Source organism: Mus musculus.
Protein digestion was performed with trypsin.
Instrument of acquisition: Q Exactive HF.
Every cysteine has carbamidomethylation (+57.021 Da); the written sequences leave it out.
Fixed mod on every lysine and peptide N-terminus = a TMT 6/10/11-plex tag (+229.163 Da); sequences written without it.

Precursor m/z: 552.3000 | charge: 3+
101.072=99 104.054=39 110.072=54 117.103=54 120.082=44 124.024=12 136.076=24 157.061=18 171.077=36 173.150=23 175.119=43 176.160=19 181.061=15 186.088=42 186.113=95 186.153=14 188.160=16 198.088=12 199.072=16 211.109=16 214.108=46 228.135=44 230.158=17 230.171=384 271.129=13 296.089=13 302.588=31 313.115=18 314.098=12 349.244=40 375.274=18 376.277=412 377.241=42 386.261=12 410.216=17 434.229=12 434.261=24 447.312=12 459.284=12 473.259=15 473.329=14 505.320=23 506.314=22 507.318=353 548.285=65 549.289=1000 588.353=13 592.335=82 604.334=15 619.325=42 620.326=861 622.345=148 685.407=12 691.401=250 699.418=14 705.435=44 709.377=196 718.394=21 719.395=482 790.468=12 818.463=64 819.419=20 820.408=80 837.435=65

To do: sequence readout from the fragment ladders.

The precursor ion at m/z 552.3000 carries charge 3+, so its neutral mass is 1653.878 Da.

Start at 19.018 (water plus a proton) and follow the y series from the C-terminus:
y1 376.277: +357.259 = K(+229.16)
y2 507.318: +131.041 = M
y3 622.345: +115.027 = D
y4 709.377: +87.032 = S
y5 837.435: +128.058 = Q
MH+ exceeds the last y ion by 817.45, corresponding to a gap (residues unknown)

The b series goes from the N-terminus, and its starting value is a proton (1.007):
b1 377.241: +376.234 = F with the terminal +229.16
b2 434.261: +57.020 = G
b3 549.289: +115.028 = D
b4 620.326: +71.037 = A
b5 719.395: +99.069 = V
b6 818.463: +99.068 = V

We match the spectrum to FGDAVVQSDMK, calculated mass 1653.880 Da.

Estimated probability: 0.90
Marked peaks: 549.29 (b3) | 620.33 (b4) | 719.40 (b5) | 376.28 (y1) | 230.17 (intact tag) | 507.32 (y2) | 691.40 (a5) | 709.38 (y4) | 622.35 (y3) | 101.07 (immonium Q) | 592.34 (a4) | 820.41 (y5-NH3) | 837.44 (y5) | 818.46 (b6) | 228.14 (int. VQ) | 120.08 (immonium F) | 377.24 (b1) | 349.24 (a1) | 104.05 (immonium M) | 434.26 (b2) | 819.42 (y5-H2O) | 410.22 (y5-H2O 2+) | 604.33 (y3-H2O) | 790.47 (a6)